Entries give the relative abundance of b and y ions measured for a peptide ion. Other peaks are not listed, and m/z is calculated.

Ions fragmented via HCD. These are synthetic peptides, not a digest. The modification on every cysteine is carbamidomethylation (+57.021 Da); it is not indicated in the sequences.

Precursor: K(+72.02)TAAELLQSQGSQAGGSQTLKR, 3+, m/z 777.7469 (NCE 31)
175.1190 81 y1
187.1077 1 b3^2
259.1765 2 y4^2
287.1476 14 b5^2
302.1711 69 b2
303.2139 7 y2
366.7218 3 y6^2
373.2082 60 b3
395.2325 3 y7^2
400.2316 14 b7^2
416.2980 7 y3
423.7432 16 y8^2
444.2453 26 b4
459.2618 12 y9^2
464.2609 2 b8^2
507.7769 10 b9^2
517.3456 13 y4
523.2911 1 y10^2
566.8071 2 y11^2
573.2878 32 b5
595.3178 12 y12^2
600.3170 17 b11^2
645.4042 7 y5
659.3471 18 y13^2
686.3719 29 b6
702.8631 36 y14^2
732.4363 20 y6
766.8924 44 y15^2
789.4577 17 y7
799.4560 14 b7
800.4023 3 b16^2
823.4344 49 y16^2
846.4792 89 y8
879.9765 50 y17^2
917.5163 55 y9
927.5146 13 b8
944.4978 48 y18^2
980.0164 67 y19^2
1014.5466 4 b9
1015.5349 100 y20^2
1045.5748 23 y10
1066.0587 59 y21^2
1132.6069 19 y11
1189.6284 51 y12
1199.6266 4 b11
1286.6587 1 b12
1317.6870 13 y13
1404.7190 22 y14
1414.7173 1 b13
1532.7776 8 y15
1645.8616 5 y16

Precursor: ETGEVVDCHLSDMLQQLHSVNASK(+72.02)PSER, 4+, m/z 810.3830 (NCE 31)
175.1190 67 y1
231.0975 38 b2
244.6268 20 y4^2
288.1190 43 b3
304.1616 9 y2
344.6848 3 y5^2
391.1936 7 y3
417.1616 22 b4
466.2442 2 y12^3
480.7409 7 y8^2
488.2463 100 y4
516.2300 1 b5
589.3112 13 y15^3
614.2692 4 b11^2
615.2985 5 b6
642.3206 39 y11^2
671.3337 1 y17^3
688.3624 12 y5
698.8626 19 y12^2
727.3298 8 b19^3
760.3525 8 b20^3
775.3945 32 y6
783.7254 12 y20^3
822.0459 3 b22^3
837.0689 1 y21^3
846.4316 20 y7
851.0566 8 b23^3
883.4632 72 y15^2
908.4340 16 y23^3
941.4568 14 y24^3
948.9835 5 y16^2
960.4745 61 y8
984.4711 3 y25^3
1003.4782 14 y26^3
1006.4969 18 y17^2
1046.9750 5 b18^2
1050.0129 75 y18^2
1059.5430 21 y9
1106.5549 15 y19^2
1146.5750 60 y10
1175.0845 17 y20^2
1197.0466 2 b21^2
1255.0997 1 y21^2
1283.6339 24 y11
1396.7179 1 y12
1524.7765 1 y13

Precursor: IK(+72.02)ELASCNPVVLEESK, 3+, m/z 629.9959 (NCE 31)
147.1128 96 y1
234.1448 56 y2
314.1892 33 b5^2
314.2074 32 b2
357.7053 25 b6^2
402.2291 14 y7^2
443.2500 21 b3
450.7555 36 y8^2
492.2300 23 y4
494.7420 9 b8^2
507.7769 7 y9^2
543.2684 2 b9^2
556.3341 43 b4
587.7922 7 y10^2
592.8026 25 b10^2
605.3141 27 y5
627.3712 27 b5
642.3369 8 b11^2
698.8788 10 b12^2
704.3825 92 y6
803.4509 16 y7
887.9482 20 y15^2
900.5037 100 y8
988.4768 27 b8

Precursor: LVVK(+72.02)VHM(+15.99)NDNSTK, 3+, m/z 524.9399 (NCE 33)
147.1128 66 y1
213.1598 95 b2
248.1605 32 y2
449.2354 41 y4
631.2957 59 y10^2
680.8299 100 y11^2
825.3407 39 y7

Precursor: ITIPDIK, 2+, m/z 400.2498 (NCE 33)
147.1128 22 y1
215.1390 21 b2
236.6419 1 y4^2
260.1969 69 y2
375.2238 9 y3
472.2766 100 y4
585.3607 18 y5
686.4083 16 y6

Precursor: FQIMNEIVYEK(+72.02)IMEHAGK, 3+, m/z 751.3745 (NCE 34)
147.1128 12 y1
204.1343 10 y2
275.1714 15 y3
276.1343 100 b2
389.2183 15 b3
412.2303 28 y4
541.2729 16 y5
639.3134 6 y10^2
672.3134 42 y6
688.8476 7 y11^2
745.3896 9 y12^2
763.3444 8 b6
785.3975 33 y7
809.9109 5 y13^2
876.4284 6 b7
932.4526 4 y15^2
985.5135 30 y8
1114.5562 30 y9
1277.6195 74 y10
1376.6879 52 y11
1489.7720 11 y12

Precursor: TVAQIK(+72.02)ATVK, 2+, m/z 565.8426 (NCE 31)
147.1128 58 y1
201.1234 100 b2
246.1812 4 y2
272.1605 33 b3
309.6947 4 y5^2
347.2289 7 y3
400.2191 15 b4
418.2660 29 y4
443.2556 10 b8^2
513.3031 7 b5
618.3821 38 y5
713.4192 1 b6
731.4662 45 y6
859.5247 22 y7
930.5618 75 y8
1029.6302 2 y9

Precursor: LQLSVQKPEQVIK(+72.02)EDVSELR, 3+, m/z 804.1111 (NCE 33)
175.1190 100 y1
242.1499 96 b2
288.2030 34 y2
355.2340 14 b3
504.2776 21 y4
576.3246 9 b10^2
603.3461 22 y5
718.3730 27 y6
807.4227 12 y13^2
847.4156 57 y7
871.4702 14 y14^2
935.4995 8 y15^2
985.0337 8 y16^2
1028.5497 23 y17^2
1047.5317 66 y8
1085.0917 21 y18^2
1259.6842 18 y10
1387.7427 26 y11
1613.8381 57 y13

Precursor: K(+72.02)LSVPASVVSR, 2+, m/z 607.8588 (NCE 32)
175.1190 57 y1
262.1510 5 y2
314.2074 44 b2
358.2085 5 y7^2
361.2194 3 y3
401.2395 36 b3
460.2878 1 y4
500.3079 4 b4
520.8030 1 b10^2
618.3569 4 y6
715.4097 100 y7
755.4298 1 b7
814.4781 11 y8
854.4982 1 b8
901.5101 73 y9
1014.5942 8 y10

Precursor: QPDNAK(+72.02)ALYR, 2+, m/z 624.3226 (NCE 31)
175.1190 72 y1
226.1186 7 b2
338.1823 39 y2
361.7134 4 y5^2
451.2664 39 y3
522.3035 100 y4
526.2256 12 b5
560.2933 13 y9^2
722.4196 68 y5
793.4567 35 y6
797.3788 2 b7
907.4996 10 y7
1119.5793 4 y9

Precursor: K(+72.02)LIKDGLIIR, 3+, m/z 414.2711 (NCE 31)
175.1190 69 y1
278.1969 3 b4^2
288.2030 62 y2
314.2074 21 b2
335.7103 5 b5^2
364.2211 10 b6^2
401.2871 100 y3
407.7609 32 y7^2
420.7631 1 b7^2
427.2915 7 b3
464.3029 18 y8^2
514.3712 6 y4
520.8450 13 y9^2
571.3926 18 y5
670.4134 2 b5
686.4196 30 y6
727.4349 24 b6
814.5145 12 y7
840.5189 12 b7
927.5986 2 y8

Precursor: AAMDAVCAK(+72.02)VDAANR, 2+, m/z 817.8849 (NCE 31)
143.0815 39 b2
175.1190 56 y1
274.1220 17 b3
289.1619 28 y2
360.1990 22 y3
389.1489 87 b4
431.2361 100 y4
458.7460 3 y8^2
460.1860 61 b5
546.2631 81 y5
559.2545 39 b6
602.7704 4 b11^2
645.3315 85 y6
782.3663 1 y14^2
845.4476 67 y7
916.4847 80 y8
990.4383 7 b9
1275.5708 1 b12
1361.6478 2 y12

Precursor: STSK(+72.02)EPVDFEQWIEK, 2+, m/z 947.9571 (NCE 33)
147.1128 38 y1
189.0870 53 b2
276.1554 38 y2
389.2395 19 y3
476.2351 13 b4
575.3188 46 y4
703.3774 36 y5
832.4199 19 y6
979.4883 15 y7
1094.5153 25 y8
1290.6365 100 y10
1419.6791 29 y11

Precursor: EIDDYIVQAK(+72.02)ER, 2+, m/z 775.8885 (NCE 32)
175.1190 43 y1
243.1339 15 b2
304.1616 9 y2
358.1609 10 b3
473.1878 9 b4
504.2776 12 y3
575.3148 32 y4
624.3113 1 b10^2
636.2512 6 b5
703.3734 49 y5
711.3672 2 y11^2
749.3352 1 b6
802.4418 100 y6
915.5258 34 y7
1078.5891 18 y8
1193.6161 15 y9
1308.6431 19 y10